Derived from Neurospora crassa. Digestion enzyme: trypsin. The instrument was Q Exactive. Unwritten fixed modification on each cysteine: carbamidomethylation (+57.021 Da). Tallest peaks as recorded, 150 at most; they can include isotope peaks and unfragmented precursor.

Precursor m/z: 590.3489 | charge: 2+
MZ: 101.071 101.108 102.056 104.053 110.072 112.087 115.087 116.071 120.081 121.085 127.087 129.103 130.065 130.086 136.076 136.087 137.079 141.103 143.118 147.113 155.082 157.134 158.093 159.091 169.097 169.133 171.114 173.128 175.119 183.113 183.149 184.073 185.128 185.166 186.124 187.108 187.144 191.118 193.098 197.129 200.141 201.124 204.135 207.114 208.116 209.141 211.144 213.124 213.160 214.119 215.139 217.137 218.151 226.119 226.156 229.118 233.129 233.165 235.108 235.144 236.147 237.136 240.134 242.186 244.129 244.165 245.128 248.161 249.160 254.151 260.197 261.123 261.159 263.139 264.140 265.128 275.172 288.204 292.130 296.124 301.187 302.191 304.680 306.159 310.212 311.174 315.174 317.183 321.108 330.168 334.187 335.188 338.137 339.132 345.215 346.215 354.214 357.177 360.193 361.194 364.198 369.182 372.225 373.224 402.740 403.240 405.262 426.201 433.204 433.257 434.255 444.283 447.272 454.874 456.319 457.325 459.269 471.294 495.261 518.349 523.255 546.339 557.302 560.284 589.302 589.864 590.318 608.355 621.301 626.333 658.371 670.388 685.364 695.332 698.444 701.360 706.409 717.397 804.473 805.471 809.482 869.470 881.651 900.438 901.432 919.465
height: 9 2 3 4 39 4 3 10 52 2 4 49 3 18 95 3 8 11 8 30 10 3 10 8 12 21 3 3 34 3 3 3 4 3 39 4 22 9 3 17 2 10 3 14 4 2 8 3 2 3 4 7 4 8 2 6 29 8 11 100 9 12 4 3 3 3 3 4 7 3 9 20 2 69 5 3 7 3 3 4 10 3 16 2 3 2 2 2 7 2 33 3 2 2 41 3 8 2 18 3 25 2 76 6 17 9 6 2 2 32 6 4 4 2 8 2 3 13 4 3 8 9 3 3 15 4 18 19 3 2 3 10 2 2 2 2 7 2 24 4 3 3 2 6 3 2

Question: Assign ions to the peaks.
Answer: 147.11 [y1], 218.15 [y2], 275.17 [y3], 372.23 [y4], 471.29 [y5], 608.36 [y6], 304.68 [y6(2+)], 354.21 [y7(2+)], 804.47 [y8], 402.74 [y8(2+)], 263.14 [b2], 129.10 [y1-18], 130.09 [y1-17], 200.14 [y2-18], 201.12 [y2-17], 245.13 [b2-18], 235.14 [a2], 226.12 [internal PGA], 254.15 [internal VPG], 310.21 [internal LPV], 334.19 [internal PVH], 433.26 [internal PVHV], 447.27 [internal LPVH], 101.11 [K immonium], 110.07 [H immonium], 136.08 [Y immonium], 137.08 [Y immonium M+1], 236.15 [a2 M+1], 264.14 [b2 M+1], 335.19 [internal PVH M+1], 403.24 [y8(2+) M+1], 805.47 [y8 M+1]

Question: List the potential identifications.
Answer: VYLPVHVPGAK
Confidence in the match: 99%
Not ruled out: none

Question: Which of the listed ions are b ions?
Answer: b2.

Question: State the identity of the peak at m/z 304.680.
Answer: The peak at m/z 304.680 is the ion y6(2+), which here means the last 6 residues (HVPGAK), charge 2+.